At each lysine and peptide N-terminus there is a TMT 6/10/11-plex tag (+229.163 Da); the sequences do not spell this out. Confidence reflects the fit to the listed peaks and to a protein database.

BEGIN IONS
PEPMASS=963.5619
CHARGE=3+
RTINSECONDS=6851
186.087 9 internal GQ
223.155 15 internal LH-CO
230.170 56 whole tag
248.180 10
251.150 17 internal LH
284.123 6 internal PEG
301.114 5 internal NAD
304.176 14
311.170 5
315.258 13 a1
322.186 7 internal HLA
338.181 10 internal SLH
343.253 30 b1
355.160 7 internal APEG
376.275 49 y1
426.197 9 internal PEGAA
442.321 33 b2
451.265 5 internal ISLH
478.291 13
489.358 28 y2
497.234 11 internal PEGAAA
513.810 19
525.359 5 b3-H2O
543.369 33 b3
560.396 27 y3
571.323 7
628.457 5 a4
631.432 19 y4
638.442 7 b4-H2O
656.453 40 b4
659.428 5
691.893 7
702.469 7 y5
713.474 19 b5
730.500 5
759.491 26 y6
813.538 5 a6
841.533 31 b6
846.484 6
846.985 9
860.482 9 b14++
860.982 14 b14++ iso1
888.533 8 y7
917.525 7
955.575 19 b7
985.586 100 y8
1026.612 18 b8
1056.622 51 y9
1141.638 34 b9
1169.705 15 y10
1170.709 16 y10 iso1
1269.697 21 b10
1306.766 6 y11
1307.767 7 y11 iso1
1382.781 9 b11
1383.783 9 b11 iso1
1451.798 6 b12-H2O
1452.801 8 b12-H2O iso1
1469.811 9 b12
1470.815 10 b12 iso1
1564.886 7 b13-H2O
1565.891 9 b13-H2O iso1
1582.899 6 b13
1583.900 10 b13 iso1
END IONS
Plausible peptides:
1. LVTLGQNADQISLHLAPEGAAALK (99%)
Mass error: +3.5 ppm
Intensity explained: 90%
Backbone bonds with an ion: 23 of 23
From protein: Muscle-specific protein 300 kDa (Msp300, M9MRD1)
Residues: 2304-2327
Precursor neutral mass: 2887.664 Da
Order taken from the database: none

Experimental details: The sample was prepared from Drosophila melanogaster. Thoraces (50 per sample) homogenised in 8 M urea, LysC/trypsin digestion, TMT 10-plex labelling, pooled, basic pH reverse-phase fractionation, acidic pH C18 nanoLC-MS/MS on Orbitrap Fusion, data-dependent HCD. The sample: run type: fraction series; strain: w1118; material: thorax (skeletal muscle), male; mixed conditions: age 1 week and 8 weeks; fraction: 3. Digested with trypsin. How were the spectra acquired? On Orbitrap Fusion, using HCD.